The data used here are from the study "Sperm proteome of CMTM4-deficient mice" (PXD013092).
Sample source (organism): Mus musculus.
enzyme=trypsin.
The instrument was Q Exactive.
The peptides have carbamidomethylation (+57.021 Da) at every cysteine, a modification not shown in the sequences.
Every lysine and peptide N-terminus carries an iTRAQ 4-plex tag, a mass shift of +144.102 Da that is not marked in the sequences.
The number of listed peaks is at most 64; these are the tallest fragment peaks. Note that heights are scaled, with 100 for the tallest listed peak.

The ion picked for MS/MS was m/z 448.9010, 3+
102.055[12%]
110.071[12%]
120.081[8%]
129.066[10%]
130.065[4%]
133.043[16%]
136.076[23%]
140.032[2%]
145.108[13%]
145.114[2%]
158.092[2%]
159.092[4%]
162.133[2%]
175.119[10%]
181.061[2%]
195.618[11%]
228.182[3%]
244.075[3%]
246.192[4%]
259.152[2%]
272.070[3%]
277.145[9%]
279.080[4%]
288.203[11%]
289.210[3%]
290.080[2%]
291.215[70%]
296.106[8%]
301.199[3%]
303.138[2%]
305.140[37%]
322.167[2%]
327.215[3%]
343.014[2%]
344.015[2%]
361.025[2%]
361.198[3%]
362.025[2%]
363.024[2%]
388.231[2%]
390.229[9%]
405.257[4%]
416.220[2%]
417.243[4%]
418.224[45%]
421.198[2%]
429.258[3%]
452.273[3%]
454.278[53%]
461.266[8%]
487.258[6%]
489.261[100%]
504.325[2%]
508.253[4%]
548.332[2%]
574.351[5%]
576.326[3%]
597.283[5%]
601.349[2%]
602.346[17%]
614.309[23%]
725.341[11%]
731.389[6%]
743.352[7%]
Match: CIAIECYK (99%)
Modifications: only the fixed ones | Monoisotopic mass: 1343.6821 Da | Matched intensity: 74% | Cleavages seen: 7 of 7 | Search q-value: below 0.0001 | Stretches of unproven order: none
Peak assignments:
291.22 → y(1)
454.28 → y(2)
614.31 → y(3)
743.35 → y(4)
305.14 → b(1)
418.22 → b(2)
489.26 → b(3)
602.35 → b(4)
731.39 → b(5)
597.28 → y(3)-NH3
725.34 → y(4)-H2O
277.15 → a(1)
390.23 → a(2)
461.27 → a(3)
574.35 → a(4)
272.07 → internal EC-H2O
290.08 → internal EC
102.06 → E immonium
133.04 → C(cam) immonium
136.08 → Y immonium
145.11 → tag ion